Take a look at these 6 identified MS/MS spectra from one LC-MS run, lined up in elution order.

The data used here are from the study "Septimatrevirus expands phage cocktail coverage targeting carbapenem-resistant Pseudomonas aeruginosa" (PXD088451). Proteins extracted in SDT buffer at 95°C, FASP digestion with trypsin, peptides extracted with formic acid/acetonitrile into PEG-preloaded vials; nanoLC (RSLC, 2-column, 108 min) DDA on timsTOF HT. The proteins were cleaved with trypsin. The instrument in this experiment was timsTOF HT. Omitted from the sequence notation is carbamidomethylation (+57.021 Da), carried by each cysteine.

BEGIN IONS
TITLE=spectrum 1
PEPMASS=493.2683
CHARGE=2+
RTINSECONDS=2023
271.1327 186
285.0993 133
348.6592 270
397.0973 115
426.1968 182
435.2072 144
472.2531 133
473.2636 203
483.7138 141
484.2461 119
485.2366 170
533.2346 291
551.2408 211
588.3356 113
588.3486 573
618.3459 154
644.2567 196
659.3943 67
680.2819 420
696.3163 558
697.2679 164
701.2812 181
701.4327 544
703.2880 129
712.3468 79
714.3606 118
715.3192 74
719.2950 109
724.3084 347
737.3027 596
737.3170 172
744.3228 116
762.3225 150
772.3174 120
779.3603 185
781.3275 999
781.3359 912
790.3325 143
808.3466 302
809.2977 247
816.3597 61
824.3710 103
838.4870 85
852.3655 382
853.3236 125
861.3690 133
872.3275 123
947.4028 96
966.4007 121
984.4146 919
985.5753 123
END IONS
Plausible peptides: {"M[Oxidation]HLLSNVR": "good, 90%"}
Modified residues: oxidation on M1
Molecular formula: C41H72N14O12S
Precursor error: +4.6 ppm
Peaks accounted for: 588.3486 = y5, 701.4327 = y6, 838.4870 = y7, 285.0993 = b2, 712.3468 = b6

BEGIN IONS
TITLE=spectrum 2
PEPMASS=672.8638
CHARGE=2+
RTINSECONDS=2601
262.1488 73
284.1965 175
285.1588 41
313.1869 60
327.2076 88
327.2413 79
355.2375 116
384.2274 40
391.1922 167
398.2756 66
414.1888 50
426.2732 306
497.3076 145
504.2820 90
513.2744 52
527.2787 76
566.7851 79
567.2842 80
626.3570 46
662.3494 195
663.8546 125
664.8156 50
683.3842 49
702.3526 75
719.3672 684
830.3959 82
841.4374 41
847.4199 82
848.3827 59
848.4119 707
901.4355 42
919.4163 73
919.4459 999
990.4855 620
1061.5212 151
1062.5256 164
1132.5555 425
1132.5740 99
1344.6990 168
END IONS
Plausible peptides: {"LVAAAAEGGTLESR": "firm, 99%"}
Modified residues: none
Molecular formula: C56H97N17O21
Precursor error: +6.4 ppm
Peaks accounted for: 262.1488 = y2, 391.1922 = y3, 504.2820 = y4, 662.3494 = y6, 719.3672 = y7, 848.4119 = y8, 919.4459 = y9, 990.4855 = y10, 1061.5212 = y11, 1132.5555 = y12, 566.7851 = y12(2+), 284.1965 = b3, 355.2375 = b4, 426.2732 = b5, 497.3076 = b6, 626.3570 = b7, 683.3842 = b8, 841.4374 = b10, 702.3526 = y7-NH3, 830.3959 = y8-H2O, 901.4355 = y9-H2O, 327.2413 = a4, 398.2756 = a5, 663.8546 = p-H2O(2+), 313.1869 = int(VAAA), 567.2842 = y12(2+)+i, 1062.5256 = y11+i

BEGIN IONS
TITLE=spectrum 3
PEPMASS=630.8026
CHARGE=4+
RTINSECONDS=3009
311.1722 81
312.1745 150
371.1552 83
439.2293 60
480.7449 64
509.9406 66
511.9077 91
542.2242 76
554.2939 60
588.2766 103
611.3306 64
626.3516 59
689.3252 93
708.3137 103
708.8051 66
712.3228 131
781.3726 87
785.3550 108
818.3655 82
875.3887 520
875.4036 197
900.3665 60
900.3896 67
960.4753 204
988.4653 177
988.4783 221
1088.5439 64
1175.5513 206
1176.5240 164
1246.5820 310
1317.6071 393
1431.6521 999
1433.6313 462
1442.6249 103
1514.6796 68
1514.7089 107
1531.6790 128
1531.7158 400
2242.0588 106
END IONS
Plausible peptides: {"YLTHSSEGTINAAYLNDKDDHR": "good, 90%"}
Modified residues: none
Molecular formula: C107H162N32O39
Precursor error: +5.4 ppm
Peaks accounted for: 312.1745 = y2, 542.2242 = y4, 785.3550 = y6, 1175.5513 = y9, 588.2766 = y9(2+), 1246.5820 = y10, 1317.6071 = y11, 1431.6521 = y12, 689.3252 = b6, 818.3655 = b7, 875.3887 = b8, 439.2293 = int(LTHS)

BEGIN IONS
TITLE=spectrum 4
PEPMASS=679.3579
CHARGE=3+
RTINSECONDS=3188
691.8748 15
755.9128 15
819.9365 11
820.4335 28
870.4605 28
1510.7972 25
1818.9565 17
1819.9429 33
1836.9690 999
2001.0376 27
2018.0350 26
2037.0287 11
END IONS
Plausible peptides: {"AQPTQQGTSTRPTIFFQK": "good, 90%"}
Modified residues: none
Molecular formula: C90H142N26O28
Precursor error: +1.6 ppm
Peaks accounted for: 691.8748 = y12(2+), 1510.7972 = y13, 755.9128 = y13(2+), 819.9365 = y14(2+), 870.4605 = y15(2+), 1836.9690 = y16, 1818.9565 = y16-H2O, 1819.9429 = y16-NH3

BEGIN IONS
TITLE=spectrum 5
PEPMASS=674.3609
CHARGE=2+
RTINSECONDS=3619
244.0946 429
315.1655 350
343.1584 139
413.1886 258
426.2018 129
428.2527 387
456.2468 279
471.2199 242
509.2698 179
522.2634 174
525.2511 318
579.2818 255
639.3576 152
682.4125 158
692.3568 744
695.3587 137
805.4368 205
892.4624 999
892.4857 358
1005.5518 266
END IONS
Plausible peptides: {"AGDVISIIGSSGSGK": "good, 90%"}
Modified residues: none
Molecular formula: C56H98N16O22
Precursor error: +2.3 ppm
Peaks accounted for: 579.2818 = y7, 692.3568 = y8, 805.4368 = y9, 892.4624 = y10, 1005.5518 = y11, 244.0946 = b3, 343.1584 = b4, 456.2468 = b5, 315.1655 = a4

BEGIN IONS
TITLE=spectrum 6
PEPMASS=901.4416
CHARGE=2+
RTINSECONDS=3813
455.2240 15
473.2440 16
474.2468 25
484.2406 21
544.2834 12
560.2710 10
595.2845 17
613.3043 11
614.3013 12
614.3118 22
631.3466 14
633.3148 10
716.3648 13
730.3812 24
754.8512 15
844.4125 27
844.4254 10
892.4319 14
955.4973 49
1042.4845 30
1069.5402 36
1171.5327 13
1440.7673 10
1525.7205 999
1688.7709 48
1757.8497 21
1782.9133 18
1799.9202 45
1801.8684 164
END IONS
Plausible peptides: {"LYPGSLEYQEFQAEK": "good, 90%"}
Modified residues: none
Molecular formula: C83H120N18O27
Precursor error: +6.4 ppm
Peaks accounted for: 1042.4845 = y8, 1171.5327 = y9, 1525.7205 = y13, 1688.7709 = y14, 631.3466 = b6, 754.8512 = y13-NH3(2+), 892.4319 = p-H2O(2+), 1801.8684 = p, 484.2406 = int(PGSLE)